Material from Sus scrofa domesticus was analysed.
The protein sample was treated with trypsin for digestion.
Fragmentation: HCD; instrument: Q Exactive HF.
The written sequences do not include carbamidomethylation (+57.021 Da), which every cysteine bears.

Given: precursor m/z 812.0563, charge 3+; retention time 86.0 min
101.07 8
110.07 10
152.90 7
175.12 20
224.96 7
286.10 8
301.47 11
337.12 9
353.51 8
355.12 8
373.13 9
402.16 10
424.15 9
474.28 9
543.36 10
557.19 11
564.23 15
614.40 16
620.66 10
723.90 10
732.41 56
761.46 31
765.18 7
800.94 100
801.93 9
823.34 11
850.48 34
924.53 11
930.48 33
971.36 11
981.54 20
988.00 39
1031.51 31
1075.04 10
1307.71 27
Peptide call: (pyro)-QSSSSDCVHRPTQGYFAVAVVR
ID confidence: 99%
PTMs: cyclisation to pyroglutamate on the N-terminus | Elemental formula: C104H160N32O34S | Error: -1.0 ppm | Bonds covered: 14 of 21 | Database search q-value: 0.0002 | Residues the ladder does not order: Q1-S3, P11-Q13, V18-V21
Identified fragments: 101.07: immonium Q, 110.07: immonium H, 175.12: y1, 286.10: b3, 355.12: b4-H2O, 373.13: b4, 543.36: y5, 557.19: b6-H2O, 564.23: b10^2, 614.40: y6, 723.90: y13-NH3^2, 732.41: y13^2, 761.46: y7, 800.94: y14^2, 850.48: y15^2, 924.53: y8, 930.48: y16^2, 971.36: b9, 981.54: y9, 988.00: y17^2, 1031.51: y18^2, 1075.04: y19^2, 1307.71: y12